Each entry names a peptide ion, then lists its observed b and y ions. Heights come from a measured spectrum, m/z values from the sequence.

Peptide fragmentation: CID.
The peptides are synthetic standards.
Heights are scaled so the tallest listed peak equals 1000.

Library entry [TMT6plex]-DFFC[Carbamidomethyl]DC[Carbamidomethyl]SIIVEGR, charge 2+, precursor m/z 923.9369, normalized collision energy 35
343.713/145 (y6++)
345.197/362 (b1)
361.183/72 (y3)
460.251/87 (y4)
492.266/232 (b2)
524.758/87 (y9++)
573.336/159 (y5)
639.334/319 (b3)
678.308/29 (y11++)
686.420/522 (y6)
751.842/58 (y12++)
773.452/159 (y7)
799.365/188 (b4)
914.392/1000 (b5)
933.482/971 (y8)
1048.509/217 (y9)
1074.422/145 (b6)
1161.454/275 (b7)
1208.540/304 (y10)
1274.538/377 (b8)
1355.608/261 (y11)
1387.622/304 (b9)
1486.691/174 (b10)
1502.677/493 (y12)
1615.733/232 (b11)
1672.755/130 (b12)

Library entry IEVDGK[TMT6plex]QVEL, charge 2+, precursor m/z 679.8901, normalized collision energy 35
243.134/120 (b2)
261.145/20 (y2)
342.202/30 (b3)
360.213/20 (y3)
436.258/20 (b6++)
451.779/20 (y6++)
457.229/70 (b4)
488.271/40 (y4)
500.287/170 (b7++)
509.293/20 (y7++)
514.251/30 (b5)
549.821/330 (b8++)
558.827/290 (y8++)
614.343/1000 (b9++)
623.348/340 (y9++)
845.529/20 (y5)
871.509/100 (b6)
902.551/120 (y6)
999.567/90 (b7)
1017.578/110 (y7)
1098.636/130 (b8)
1116.646/50 (y8)

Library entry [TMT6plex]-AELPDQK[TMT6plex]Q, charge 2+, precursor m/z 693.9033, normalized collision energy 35
301.207/110 (b1)
422.740/40 (y5++)
430.250/670 (b2)
479.282/20 (y6++)
504.334/120 (y2)
543.334/550 (b3)
543.803/170 (y7++)
620.869/680 (b7++)
632.393/1000 (y3)
640.387/80 (b4)
747.420/50 (y4)
755.414/880 (b5)
844.473/740 (y5)
883.472/60 (b6)
957.557/310 (y6)
1086.599/140 (y7)
1240.730/10 (b7)

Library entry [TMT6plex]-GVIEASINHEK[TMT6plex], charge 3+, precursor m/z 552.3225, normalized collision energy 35
253.163/10 (y2++)
287.192/20 (b1)
321.692/410 (y3++)
376.276/620 (y1)
378.714/240 (y4++)
386.260/80 (b2)
435.256/100 (y5++)
478.772/120 (y6++)
499.344/150 (b3)
505.318/1000 (y2)
514.290/480 (y7++)
575.825/190 (b9++)
578.812/30 (y8++)
628.387/450 (b4)
635.354/30 (y9++)
640.346/420 (b10++)
642.377/440 (y3)
684.888/70 (y10++)
699.424/210 (b5)
756.420/300 (y4)
786.456/370 (b6)
869.504/20 (y5)
899.540/150 (b7)
956.536/20 (y6)
1013.583/260 (b8)

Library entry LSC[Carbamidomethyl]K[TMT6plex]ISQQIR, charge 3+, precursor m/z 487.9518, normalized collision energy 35
175.119/60 (y1)
201.123/60 (b2)
288.203/40 (y2)
316.180/40 (y5++)
359.710/430 (b4++)
361.154/60 (b3)
372.722/20 (y6++)
416.262/400 (y3)
459.768/120 (b6++)
523.797/50 (b7++)
544.320/200 (y4)
551.351/150 (y7++)
587.826/50 (b8++)
631.352/1000 (y5)
644.368/100 (b9++)
674.882/100 (y9++)
718.412/30 (b4)
744.436/130 (y6)